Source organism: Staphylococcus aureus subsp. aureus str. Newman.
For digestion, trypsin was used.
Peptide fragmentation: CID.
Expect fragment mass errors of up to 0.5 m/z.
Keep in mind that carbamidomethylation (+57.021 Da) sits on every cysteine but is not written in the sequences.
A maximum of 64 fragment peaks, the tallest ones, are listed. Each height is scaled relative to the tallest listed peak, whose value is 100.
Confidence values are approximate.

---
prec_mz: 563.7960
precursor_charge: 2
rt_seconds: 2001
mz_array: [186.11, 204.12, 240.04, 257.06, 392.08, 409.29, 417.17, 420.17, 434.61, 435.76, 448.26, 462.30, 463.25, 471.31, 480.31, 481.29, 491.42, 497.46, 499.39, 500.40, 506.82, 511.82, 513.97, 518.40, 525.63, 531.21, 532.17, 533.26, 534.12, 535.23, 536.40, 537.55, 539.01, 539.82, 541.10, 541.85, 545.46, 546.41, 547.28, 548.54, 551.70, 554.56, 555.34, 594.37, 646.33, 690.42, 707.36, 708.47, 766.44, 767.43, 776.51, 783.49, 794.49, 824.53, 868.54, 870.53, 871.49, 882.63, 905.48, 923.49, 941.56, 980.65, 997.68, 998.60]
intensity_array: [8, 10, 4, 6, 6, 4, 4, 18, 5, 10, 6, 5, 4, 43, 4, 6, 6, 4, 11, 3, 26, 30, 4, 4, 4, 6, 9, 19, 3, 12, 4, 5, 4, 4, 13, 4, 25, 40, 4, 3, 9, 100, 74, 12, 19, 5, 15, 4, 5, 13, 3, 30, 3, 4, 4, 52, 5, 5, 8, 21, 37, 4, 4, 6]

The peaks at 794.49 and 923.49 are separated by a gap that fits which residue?
The gap amounts to 129.00; the matching residue is glutamate (E) at residue mass 129.04.

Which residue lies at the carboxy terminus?
K (lysine).

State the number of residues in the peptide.
Number of residues: 11.

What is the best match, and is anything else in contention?
- NAASHLLSEGK 99%

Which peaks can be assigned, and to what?
p-H2O++ 554.56, y8 870.53, y9++ 471.31, y9 941.56, y7 783.49, y10++ 506.82, b9 923.49, y5 533.26, y6 646.33, y4 420.17, b7 707.36, b6 594.37, y2 204.12, y8++ 435.76, b2 186.11, b9-H2O 905.48, b3 257.06, b5 481.29, b7-NH3 690.42, y8 isotope 871.49, b3-NH3 240.04, b7 isotope 708.47, y5 isotope 534.12, b8-H2O 776.51, b8 794.49

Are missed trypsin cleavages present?
Missed sites: 0.

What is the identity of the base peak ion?
m/z 554.56 is assigned as p-H2O++, that is, the whole peptide after loss of water.

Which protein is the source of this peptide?
UDP-N-acetylglucosamine 2-epimerase (non-hydrolyzing) (mnaA, A0A0H3KHZ3), residues 153 to 163.

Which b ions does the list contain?
b2, b3, b5, b6, b7, b8 and b9.